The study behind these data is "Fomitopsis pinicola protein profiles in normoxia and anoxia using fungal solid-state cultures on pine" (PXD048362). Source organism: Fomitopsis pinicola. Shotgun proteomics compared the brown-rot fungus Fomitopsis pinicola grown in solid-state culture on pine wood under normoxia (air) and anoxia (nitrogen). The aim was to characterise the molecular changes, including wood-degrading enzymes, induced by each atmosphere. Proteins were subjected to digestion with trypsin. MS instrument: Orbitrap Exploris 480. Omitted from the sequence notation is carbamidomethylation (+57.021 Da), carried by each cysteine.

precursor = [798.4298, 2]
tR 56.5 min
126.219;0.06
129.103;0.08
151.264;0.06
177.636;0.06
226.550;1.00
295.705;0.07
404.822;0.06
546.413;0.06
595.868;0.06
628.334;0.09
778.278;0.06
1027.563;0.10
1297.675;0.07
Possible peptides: {"GLQNGVSAQLPDQLR": "60%"}
Ions assigned: 628.334 y5, 1027.563 y9, 1297.675 y12